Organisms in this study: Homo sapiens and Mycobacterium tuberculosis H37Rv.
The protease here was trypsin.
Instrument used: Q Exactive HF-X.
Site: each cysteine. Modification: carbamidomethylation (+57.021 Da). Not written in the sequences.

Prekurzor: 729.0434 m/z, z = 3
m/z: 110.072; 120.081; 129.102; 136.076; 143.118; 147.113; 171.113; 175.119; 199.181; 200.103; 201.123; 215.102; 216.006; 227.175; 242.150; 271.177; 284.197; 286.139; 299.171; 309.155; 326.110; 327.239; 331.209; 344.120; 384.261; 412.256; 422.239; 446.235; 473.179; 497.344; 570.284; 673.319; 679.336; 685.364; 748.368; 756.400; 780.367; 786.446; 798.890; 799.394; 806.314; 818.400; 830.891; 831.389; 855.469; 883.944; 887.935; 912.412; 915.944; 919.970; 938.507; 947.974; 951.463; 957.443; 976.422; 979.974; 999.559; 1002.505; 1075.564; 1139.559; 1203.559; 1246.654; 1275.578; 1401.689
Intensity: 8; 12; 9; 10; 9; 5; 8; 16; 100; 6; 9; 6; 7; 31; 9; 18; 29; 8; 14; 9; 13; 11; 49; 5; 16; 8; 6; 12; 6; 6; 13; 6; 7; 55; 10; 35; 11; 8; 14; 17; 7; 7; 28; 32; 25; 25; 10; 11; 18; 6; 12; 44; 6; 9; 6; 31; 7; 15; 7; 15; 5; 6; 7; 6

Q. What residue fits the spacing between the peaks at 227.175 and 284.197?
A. Here the gap is 57.022, a match for glycine (G) with its residue mass of 57.021.

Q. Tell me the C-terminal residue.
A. Arginine, R.

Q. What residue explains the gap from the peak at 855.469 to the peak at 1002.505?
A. For a gap of 147.036, the match is methionine (M) with oxidation, with residue mass 147.035.

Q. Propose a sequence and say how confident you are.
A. {"LLGAGITSDAFHM(ox)VAPAADGVR": "almost certain, 99%"}

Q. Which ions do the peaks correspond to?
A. 199.18 a2, 685.36 y7, 331.21 y3, 947.97 y20-CH4SO²⁺, 756.40 y8, 831.39 y16²⁺ M+1, 227.18 b2, 979.97 y20²⁺, 284.20 b3, 830.89 y16²⁺, 855.47 y9, 883.94 y18-CH4SO²⁺, 915.94 y18²⁺, 799.39 y16-CH4SO²⁺ M+1, 384.26 a5, 175.12 y1, 1002.51 y10, 1139.56 y11, 299.17 internal LGAG, 798.89 y16-CH4SO²⁺, 570.28 y11²⁺, 120.08 imm(F), 446.24 y4, 938.51 y10-CH4SO, 780.37 y15²⁺, 748.37 y15-CH4SO²⁺, 143.12 internal LG-CO, 242.15 internal LGA, 171.11 internal LG, 110.07 imm(H), 412.26 b5, 1075.56 y11-CH4SO, 679.34 y13²⁺, 951.46 y19²⁺

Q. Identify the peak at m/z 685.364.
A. Peak m/z 685.364 -> y7: the last 7 residues (PAADGVR), charge 1+.

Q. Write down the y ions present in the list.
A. y1, y3, y4, y7, y8, y9, y10, y11, y13, y15, y16, y18, y19 and y20.

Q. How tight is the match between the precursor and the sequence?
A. Calculated m/z: 729.0405; error: +3.9 ppm.

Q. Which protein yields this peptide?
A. 3-oxoacyl-[acyl-carrier-protein] synthase 1 (kasA, P9WQD9, Mycobacterium tuberculosis), residues 265 to 286.